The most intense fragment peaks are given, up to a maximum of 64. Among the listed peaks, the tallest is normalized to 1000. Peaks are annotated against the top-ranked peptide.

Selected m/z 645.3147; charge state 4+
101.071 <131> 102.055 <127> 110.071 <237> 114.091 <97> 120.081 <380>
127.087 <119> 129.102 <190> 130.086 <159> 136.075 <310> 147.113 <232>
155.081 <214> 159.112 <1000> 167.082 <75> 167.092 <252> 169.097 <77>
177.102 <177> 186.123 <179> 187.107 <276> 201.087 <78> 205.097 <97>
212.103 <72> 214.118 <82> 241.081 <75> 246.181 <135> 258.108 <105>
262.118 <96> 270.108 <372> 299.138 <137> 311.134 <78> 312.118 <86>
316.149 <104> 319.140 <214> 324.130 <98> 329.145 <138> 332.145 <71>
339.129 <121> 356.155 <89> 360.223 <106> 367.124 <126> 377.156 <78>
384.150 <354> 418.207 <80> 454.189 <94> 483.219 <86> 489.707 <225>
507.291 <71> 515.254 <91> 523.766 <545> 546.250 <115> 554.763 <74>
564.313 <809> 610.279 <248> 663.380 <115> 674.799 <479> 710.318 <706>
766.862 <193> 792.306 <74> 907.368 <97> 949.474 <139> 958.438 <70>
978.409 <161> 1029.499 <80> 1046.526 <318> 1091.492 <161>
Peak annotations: 159.112 [a2], 564.313 [y5], 710.318 [b12(2+)], 523.766 [y10(2+)], 674.799 [b11(2+)], 120.081 [imm(F)], 270.108 [internal PGD], 384.150 [internal PGDN], 1046.526 [y10], 187.107 [b2], 610.279 [b10(2+)], 110.071 [imm(H)], 147.113 [y1], 489.707 [b8(2+)], 155.081 [internal PG], 319.140 [internal GFN], 766.862 [b13(2+)], 129.102 [y1-H2O], 186.123 [internal NV-CO], 177.102 [internal GF-CO], 1091.492 [b9], 978.409 [b8], 130.086 [y1-NH3], 949.474 [y9], 329.145 [internal QEA], 246.181 [y2], 101.071 [imm(Q)], 102.055 [imm(E)], 127.087 [internal PG-CO], 663.380 [y6], 546.250 [b9(2+)], 360.223 [y3], 258.108 [internal QE], 316.149 [b3], 324.130 [internal H[Carbamidomethyl]E], 205.097 [internal GF], 907.368 [b7], 262.118 [internal FN], 454.189 [b7(2+)], 515.254 [y10-NH3(2+)], 483.219 [internal PGDNV], 214.118 [internal NV], 1029.499 [y10-NH3], 418.207 [internal NVGF], 311.134 [internal QEA-H2O], 201.087 [internal EA], 169.097 [b2-H2O], 507.291 [y4], 332.145 [internal HH[Carbamidomethyl]], 958.438 [b17(2+)]
What it could be:
1. SVEMHH[Carbamidomethyl]EALQEALPGDNVGFNVK - very weak
2. SVEMH[Carbamidomethyl]HEALQEALPGDNVGFNVK - very weak
Positional isomers that this scan does not fully resolve.
Observed mass: 2577.230 Da

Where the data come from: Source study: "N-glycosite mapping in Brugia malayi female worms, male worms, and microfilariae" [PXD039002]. Sample source (organism): Brugia malayi. Conditions of this sample: material: microfilariae; time: microfilariae; treatment: PNGase F deglycosylation in 18O water; extract: total tryptic peptides (no enrichment). Proteolysis was carried out with trypsin. Fragmentation by HCD; spectra measured on Q Exactive.